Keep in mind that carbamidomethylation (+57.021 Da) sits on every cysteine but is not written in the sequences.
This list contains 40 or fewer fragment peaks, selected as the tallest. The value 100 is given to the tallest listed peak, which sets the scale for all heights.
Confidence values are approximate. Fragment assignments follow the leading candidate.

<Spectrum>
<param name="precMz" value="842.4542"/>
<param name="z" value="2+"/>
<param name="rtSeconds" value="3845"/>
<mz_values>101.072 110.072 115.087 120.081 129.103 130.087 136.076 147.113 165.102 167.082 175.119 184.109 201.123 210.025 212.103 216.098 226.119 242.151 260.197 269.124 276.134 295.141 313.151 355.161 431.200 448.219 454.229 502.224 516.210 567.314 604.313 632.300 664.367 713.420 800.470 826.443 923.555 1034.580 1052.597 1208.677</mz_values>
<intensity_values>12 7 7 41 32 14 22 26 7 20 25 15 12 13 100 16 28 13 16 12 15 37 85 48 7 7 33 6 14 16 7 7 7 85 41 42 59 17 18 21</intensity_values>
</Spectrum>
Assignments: 147.11 [y1], 260.20 [y2], 713.42 [y6], 923.56 [y8], 1052.60 [y9], 212.10 [b2], 313.15 [b3], 632.30 [b6], 129.10 [y1-H2O], 130.09 [y1-NH3], 1034.58 [y9-H2O], 295.14 [b3-H2O], 516.21 [b5-NH3], 184.11 [a2], 604.31 [a6], 216.10 [internal NT], 226.12 [internal PQ], 355.16 [internal PQE], 454.23 [internal PQEV], 567.31 [internal PQEVL], 664.37 [internal PLPQEV], 101.07 [immonium Q], 136.08 [immonium Y]
Putative peptide: PNTYGVEPLPQEVLK (99%)
PTMs: none
Formula: C77H122N18O24
Theoretical neutral mass: 1682.8879 Da
Bonds covered: 7 of 14
Source protein: DNA replication licensing factor MCM2 (MCM2, P49736)
Location: 707-721
Precursor neutral mass: 1682.894 Da
Order not fixed by the main ion series: P1-N2, Y4-V6, P8-L9, P10-V13

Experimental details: The sample material stems from Homo sapiens. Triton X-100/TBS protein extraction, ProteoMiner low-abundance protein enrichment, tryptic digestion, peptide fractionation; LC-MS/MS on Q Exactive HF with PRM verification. The sample: material: colon tissue; method: LC-MS/MS, Q Exactive HF. Which fragmentation method? HCD.